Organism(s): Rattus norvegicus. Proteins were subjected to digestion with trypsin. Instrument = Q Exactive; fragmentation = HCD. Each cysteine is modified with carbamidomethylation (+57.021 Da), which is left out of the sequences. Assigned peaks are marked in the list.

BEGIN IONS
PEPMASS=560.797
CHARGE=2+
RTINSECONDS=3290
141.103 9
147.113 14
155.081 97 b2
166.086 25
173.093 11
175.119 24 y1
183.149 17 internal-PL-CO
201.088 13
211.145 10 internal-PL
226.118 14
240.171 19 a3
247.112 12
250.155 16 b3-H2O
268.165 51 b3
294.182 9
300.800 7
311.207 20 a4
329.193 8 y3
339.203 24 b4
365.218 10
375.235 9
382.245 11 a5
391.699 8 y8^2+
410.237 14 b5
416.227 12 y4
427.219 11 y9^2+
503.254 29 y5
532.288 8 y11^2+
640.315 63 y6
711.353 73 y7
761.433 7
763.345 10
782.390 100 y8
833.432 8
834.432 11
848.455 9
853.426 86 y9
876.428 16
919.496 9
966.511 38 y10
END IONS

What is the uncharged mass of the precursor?
The expression (m/z − 1.00728) × 2 evaluates to 1119.579 Da.

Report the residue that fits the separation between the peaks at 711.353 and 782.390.
The two peaks differ by 71.037; this matches alanine (A), residue mass 71.037.

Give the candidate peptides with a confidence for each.
GPLAAAHSSGPR
Probability: 0.99

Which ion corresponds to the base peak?
Peak at m/z 782.390, assigned y8: the last 8 residues (AAHSSGPR), charge 1+.

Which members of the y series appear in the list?
y1, y3, y4, y5, y6, y7, y8, y9, y10 and y11.

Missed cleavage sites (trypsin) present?
Missed cleavages: none.